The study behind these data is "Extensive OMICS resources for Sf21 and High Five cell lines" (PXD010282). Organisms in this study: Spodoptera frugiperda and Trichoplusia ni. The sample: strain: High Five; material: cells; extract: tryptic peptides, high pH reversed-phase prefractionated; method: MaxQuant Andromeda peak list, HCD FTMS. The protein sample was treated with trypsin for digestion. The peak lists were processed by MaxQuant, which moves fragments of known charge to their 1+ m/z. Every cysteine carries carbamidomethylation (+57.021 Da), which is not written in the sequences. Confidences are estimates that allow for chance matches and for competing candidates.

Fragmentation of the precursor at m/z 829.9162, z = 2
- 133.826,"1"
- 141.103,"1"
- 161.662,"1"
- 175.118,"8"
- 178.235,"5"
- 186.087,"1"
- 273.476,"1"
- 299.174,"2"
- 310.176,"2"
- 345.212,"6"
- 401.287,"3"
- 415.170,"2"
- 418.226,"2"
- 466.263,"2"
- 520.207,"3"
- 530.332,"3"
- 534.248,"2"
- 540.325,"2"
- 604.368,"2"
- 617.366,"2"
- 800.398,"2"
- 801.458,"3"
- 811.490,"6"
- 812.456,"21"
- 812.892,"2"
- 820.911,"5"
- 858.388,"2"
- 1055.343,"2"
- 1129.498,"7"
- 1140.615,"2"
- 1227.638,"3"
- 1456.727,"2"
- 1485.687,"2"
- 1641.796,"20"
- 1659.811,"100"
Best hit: YNHSQIDRDEIIR (probable, 90%)
Mods: none
Elemental formula: C70H111N23O24
Calculated monoisotopic mass: 1657.8172 Da
Interpreted peaks: 175.118 (y1), 401.287 (y3), 415.170 (b3), 530.332 (y4), 801.458 (y6), 820.911 (precursor-H2O++), 858.388 (b7), 1129.498 (b9), 1140.615 (y9-NH3), 1227.638 (y10-NH3)